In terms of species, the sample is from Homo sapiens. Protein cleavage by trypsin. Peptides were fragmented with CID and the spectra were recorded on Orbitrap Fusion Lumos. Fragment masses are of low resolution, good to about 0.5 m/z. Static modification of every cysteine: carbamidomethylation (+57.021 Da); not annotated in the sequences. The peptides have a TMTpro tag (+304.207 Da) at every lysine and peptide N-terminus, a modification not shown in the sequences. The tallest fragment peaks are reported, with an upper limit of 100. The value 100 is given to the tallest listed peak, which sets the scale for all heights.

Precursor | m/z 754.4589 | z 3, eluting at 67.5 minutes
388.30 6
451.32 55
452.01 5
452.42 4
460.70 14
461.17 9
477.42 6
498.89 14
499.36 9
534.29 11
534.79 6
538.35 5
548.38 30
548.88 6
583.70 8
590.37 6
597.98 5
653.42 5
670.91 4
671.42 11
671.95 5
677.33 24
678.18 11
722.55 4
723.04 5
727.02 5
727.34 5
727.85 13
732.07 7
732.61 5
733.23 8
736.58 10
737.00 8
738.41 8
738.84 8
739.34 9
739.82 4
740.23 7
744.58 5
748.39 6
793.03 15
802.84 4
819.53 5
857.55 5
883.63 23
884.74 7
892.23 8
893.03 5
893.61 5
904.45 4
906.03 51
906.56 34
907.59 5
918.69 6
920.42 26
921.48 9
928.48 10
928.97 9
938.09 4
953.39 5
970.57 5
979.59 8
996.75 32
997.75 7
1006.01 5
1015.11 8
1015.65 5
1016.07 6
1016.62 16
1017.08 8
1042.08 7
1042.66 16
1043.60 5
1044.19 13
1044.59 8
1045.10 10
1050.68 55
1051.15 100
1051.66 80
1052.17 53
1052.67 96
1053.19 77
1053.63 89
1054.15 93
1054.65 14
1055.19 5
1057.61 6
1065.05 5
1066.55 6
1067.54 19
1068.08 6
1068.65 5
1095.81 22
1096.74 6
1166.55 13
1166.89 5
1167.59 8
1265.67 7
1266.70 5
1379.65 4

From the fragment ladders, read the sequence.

The neutral mass calculated from the precursor m/z 754.4589 and charge 3+ is 2260.355 Da.

Reading from the C-terminal end, the y series starts at water plus a proton (19.018):
y1 451.32: +432.30 = K(+304.21)
y2 883.63: +432.31 = K(+304.21)
y3 996.75: +113.12 = L/I
y4 1095.81: +99.06 = V
Difference between MH+ and the last y ion: 1165.55 = an open gap

b ions: N-terminus first, starting mass one proton (1.007):
b2 477.42: +476.41 = possibly A + T, or D + G, after taking off the terminal +304.21 (order not shown)
b3 548.38: +70.96 = A
b4 677.33: +128.95 = E
b6 920.42: +243.09 = possibly D + Q, or E + N, or G + W, or R + S (order not shown)
b7 1067.54: +147.12 = F
b8 1166.55: +99.01 = V
b9 1265.67: +99.12 = V
Remainder from the last b ion to MH+ minus water: 977.68 = an open gap

What the steps support is [476.41 Da]AE[243.09 Da]FVVLKK; they leave the rest open. Mass does not tell L from I, so L stands for either.

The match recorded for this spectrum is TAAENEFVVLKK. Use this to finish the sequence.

(tmtpro)-TA weighs 476.292, for the gap of 476.41.
NE weighs 243.086, for the gap of 243.09.
The peptide's calculated mass is 2260.361 Da.

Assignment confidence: very strong, 99%
Labelled peaks:
451.32: y1
460.70: b6^2
477.42: b2
498.89: y3^2
534.29: b7^2
548.38: b3
583.70: b8^2
671.42: y6^2
677.33: b4
678.18: b4 iso1
793.03: y8^2
857.55: y9^2
883.63: y2
884.74: y2 iso1
906.03: b11^2
920.42: b6
921.48: b6 iso1
928.48: y11^2
979.59: y3-17
996.75: y3
997.75: y3 iso1
1067.54: b7
1095.81: y4
1096.74: y4 iso1
1166.55: b8
1265.67: b9
1266.70: b9 iso1